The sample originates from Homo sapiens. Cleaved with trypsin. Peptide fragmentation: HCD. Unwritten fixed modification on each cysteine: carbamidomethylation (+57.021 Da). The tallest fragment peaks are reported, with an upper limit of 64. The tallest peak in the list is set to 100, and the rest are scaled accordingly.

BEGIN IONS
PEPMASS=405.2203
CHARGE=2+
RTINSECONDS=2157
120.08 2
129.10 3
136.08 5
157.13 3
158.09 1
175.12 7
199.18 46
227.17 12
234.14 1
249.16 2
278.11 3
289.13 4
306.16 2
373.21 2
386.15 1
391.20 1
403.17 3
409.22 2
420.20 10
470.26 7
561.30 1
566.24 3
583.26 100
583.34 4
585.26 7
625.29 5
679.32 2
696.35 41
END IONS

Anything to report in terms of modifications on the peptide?
No, nothing to report.

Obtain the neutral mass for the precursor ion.
Neutral mass: 808.426 Da; formula: (m/z − 1.00728) × 2.

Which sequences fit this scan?
ILYNMR
Confidence: 99%

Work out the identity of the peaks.
175.12: y1
306.16: y2
420.20: y3
583.26: y4
696.35: y5
227.17: b2
158.09: y1-NH3
289.13: y2-NH3
403.17: y3-NH3
566.24: y4-NH3
679.32: y5-NH3
199.18: a2
278.11: internal-YN
391.20: internal-LYN
136.08: Imm-Y

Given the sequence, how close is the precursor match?
The computed m/z is 405.2205; the error is therefore -0.6 ppm.

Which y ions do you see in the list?
y1, y2, y3, y4 and y5.

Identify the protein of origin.
Inositol 1,4,5-trisphosphate-gated calcium channel ITPR1 (ITPR1, Q14643), residues 2120 to 2125.